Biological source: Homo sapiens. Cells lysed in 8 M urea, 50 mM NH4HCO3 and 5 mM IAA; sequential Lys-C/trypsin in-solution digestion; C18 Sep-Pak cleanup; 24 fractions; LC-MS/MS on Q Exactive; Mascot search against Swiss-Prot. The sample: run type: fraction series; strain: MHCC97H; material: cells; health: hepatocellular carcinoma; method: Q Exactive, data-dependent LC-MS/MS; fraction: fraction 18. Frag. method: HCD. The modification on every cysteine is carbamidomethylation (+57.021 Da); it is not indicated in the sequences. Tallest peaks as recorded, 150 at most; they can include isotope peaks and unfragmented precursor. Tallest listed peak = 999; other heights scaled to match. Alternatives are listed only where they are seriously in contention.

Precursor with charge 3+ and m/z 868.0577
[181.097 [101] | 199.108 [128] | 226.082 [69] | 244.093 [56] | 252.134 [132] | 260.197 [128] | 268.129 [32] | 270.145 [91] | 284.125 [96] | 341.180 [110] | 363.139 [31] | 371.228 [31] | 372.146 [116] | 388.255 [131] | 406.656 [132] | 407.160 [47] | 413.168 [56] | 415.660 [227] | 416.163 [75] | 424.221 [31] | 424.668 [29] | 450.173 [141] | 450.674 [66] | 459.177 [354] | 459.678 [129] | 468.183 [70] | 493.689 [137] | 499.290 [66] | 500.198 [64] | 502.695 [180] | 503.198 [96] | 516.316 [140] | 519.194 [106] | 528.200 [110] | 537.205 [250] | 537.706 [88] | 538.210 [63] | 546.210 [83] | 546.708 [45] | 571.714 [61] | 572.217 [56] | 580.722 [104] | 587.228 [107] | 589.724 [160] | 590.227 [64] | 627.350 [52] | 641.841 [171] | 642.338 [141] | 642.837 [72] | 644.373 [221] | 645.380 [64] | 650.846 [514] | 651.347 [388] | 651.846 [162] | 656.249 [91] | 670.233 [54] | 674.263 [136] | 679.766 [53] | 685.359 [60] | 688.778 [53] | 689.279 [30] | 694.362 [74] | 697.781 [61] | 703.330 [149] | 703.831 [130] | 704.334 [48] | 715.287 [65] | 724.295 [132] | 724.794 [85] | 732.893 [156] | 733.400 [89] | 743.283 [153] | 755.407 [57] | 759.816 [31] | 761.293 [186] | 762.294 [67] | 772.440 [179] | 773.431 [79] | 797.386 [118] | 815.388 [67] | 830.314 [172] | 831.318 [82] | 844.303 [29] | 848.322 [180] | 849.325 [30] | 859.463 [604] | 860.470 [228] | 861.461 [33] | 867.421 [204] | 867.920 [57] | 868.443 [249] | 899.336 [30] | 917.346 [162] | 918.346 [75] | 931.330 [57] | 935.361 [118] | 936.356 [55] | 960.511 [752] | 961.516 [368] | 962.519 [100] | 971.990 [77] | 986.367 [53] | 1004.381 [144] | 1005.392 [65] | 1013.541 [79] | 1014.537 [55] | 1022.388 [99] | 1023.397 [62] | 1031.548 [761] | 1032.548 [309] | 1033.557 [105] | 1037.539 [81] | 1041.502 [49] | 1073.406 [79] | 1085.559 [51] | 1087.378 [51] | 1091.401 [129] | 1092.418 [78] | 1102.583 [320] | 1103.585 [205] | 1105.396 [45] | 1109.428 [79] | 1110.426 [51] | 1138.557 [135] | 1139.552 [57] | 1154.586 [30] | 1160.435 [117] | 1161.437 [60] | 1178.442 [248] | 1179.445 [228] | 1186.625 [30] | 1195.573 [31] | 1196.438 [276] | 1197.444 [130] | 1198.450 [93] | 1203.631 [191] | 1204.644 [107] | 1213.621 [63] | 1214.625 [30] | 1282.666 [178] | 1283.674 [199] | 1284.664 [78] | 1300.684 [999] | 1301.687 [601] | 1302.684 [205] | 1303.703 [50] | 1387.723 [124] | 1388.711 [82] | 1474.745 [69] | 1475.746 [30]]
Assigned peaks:
  181.097 PT-H2O internal
  199.108 PT internal
  252.134 PTA-H2O internal
  260.197 y2
  270.145 PTA internal
  341.180 PTAA internal
  371.228 y3-NH3
  388.255 y3
  499.290 y4-NH3
  516.316 y4
  627.350 y5-NH3
  641.841 y12-H2O++
  642.338 y12-H2O++ isotope
  642.837 y12-H2O++ 2nd isotope
  644.373 y5
  645.380 y5 isotope
  650.846 y12++
  651.347 y12++ isotope
  651.846 y12++ 2nd isotope
  685.359 y13-H2O++
  694.362 y13++
  755.407 y6-NH3
  859.463 y7
  860.470 y7 isotope
  960.511 y8
  961.516 y8 isotope
  962.519 y8 2nd isotope
  1013.541 y9-H2O
  1014.537 y9-H2O isotope
  1031.548 y9
  1032.548 y9 isotope
  1033.557 y9 2nd isotope
  1085.559 y10-NH3
  1102.583 y10
  1103.585 y10 isotope
  1203.631 y11
  1204.644 y11 isotope
  1282.666 y12-H2O
  1283.674 y12-H2O isotope
  1300.684 y12
  1301.687 y12 isotope
  1302.684 y12 2nd isotope
  1387.723 y13
  1474.745 y14
  1475.746 y14 isotope
Best match: [Acetyl]-M[Oxidation]AEESSSSSSSSSPTAATSQQQQLK
Estimated confidence: fairly high, 90%
Mods: acetylation on the N-terminus and oxidation on M1; Formula: C101H168N30O48S; Theoretical neutral mass: 2601.1348 Da; Mass error: +6.3 ppm; Protein match: Cullin-4B (CUL4B, Q13620); Protein's organism: Homo sapiens; Neutral mass: 2601.151 Da; Residues the ladder does not order: M1-S11, S19-Q20, L24-K25